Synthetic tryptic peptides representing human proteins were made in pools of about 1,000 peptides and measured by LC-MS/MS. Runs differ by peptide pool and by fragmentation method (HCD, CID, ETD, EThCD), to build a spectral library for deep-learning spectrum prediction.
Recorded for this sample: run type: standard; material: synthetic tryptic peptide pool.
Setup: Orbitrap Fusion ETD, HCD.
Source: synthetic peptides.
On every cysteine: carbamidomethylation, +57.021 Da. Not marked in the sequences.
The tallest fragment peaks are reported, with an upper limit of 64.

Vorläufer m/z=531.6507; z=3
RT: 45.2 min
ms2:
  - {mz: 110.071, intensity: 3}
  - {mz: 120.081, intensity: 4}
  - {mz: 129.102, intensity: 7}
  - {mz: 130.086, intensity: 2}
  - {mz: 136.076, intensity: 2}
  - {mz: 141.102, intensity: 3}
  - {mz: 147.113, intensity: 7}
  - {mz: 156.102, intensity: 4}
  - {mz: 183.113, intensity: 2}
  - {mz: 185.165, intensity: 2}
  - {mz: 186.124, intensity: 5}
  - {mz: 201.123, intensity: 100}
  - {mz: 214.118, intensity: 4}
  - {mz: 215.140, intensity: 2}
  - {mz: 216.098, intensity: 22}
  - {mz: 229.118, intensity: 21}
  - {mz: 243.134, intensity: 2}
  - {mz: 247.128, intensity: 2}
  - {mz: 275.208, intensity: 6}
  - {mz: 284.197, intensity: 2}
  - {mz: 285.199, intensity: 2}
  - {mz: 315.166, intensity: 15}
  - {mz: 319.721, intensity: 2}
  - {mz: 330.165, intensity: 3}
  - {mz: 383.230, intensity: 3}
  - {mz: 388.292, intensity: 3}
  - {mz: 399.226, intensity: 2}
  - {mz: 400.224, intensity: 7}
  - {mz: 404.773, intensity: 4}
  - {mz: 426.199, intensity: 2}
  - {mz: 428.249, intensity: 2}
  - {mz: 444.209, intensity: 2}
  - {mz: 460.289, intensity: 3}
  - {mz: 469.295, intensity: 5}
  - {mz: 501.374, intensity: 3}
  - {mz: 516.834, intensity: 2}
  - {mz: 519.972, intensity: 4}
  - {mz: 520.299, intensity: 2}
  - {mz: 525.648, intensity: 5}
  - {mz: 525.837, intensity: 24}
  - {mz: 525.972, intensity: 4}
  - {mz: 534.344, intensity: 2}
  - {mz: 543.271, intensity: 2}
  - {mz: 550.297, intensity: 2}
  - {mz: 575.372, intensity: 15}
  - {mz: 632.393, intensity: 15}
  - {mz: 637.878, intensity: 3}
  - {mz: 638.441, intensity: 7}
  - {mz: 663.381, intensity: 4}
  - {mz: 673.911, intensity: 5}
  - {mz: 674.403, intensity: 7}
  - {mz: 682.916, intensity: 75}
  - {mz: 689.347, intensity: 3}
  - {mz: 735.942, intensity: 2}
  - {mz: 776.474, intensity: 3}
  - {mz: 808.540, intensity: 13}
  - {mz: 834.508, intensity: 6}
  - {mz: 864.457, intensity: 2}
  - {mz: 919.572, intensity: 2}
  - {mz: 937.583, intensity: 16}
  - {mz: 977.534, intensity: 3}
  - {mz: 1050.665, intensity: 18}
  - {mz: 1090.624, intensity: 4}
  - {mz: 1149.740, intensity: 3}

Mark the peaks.
147.113 y1 | 275.208 y2 | 388.292 y3 | 501.374 y4 | 638.441 y5 | 319.721 y5^2 | 808.540 y7 | 404.773 y7^2 | 937.583 y8 | 469.295 y8^2 | 1050.665 y9 | 525.837 y9^2 | 1149.740 y10 | 575.372 y10^2 | 632.393 y11^2 | 682.916 y12^2 | 229.118 b2 | 330.165 b3 | 444.209 b4 | 543.271 b5 | 129.102 y1-H2O | 130.086 y1-NH3 | 919.572 y8-H2O | 460.289 y8-H2O^2 | 516.834 y9-H2O^2 | 673.911 y12-H2O^2 | 674.403 y12-NH3^2 | 426.199 b4-H2O | 201.123 a2 | 525.648 precursor-H2O^3 | 525.972 precursor-NH3^3 | 186.124 int. NV-CO | 214.118 int. NV | 215.140 int. IT | 216.098 int. TN | 243.134 int. LE | 315.166 int. TNV | 399.226 int. VLEG | 428.249 int. ITNV | 110.071 immonium H

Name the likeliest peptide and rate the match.
DITNVLEGIHLIKK (99%)

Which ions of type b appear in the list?
b2, b3, b4 and b5.

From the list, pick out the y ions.
y1, y2, y3, y4, y5, y7, y8, y9, y10, y11 and y12.